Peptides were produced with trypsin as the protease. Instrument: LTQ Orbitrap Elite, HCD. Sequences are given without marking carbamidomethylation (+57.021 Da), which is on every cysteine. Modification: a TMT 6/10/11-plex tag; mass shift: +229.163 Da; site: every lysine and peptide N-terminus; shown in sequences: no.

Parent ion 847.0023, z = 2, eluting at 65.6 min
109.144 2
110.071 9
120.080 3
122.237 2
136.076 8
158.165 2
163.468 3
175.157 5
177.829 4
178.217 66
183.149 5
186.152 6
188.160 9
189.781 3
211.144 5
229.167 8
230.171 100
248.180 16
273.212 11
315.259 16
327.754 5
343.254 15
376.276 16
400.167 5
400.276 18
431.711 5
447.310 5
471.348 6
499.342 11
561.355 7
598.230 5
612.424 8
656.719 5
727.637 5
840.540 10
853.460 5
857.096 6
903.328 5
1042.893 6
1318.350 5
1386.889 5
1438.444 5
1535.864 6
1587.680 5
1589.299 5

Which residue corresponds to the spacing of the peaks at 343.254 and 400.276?
gap=57.022; residue=glycine (G); residue mass=57.021

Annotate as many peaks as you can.
y1 +K = 376.276; y2 +A = 447.310; y3 +N = 561.355; y5 +YE = 853.460; b1 +I = 343.254; b2 +G = 400.276; b3 +V = 499.342; b4 +L = 612.424; b6 +LD = 840.540; a1 = 315.259; a3 = 471.348; imm. Y = 136.076; tag ion = 230.171

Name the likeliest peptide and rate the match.
IGVLLDYENAK
Match confidence: near certain

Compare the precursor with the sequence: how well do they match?
Theoretical m/z 847.0005; mass error +2.2 ppm.

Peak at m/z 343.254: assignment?
The ion b1 gives the peak at m/z 343.254; it corresponds to the first residue (I), charge 1+.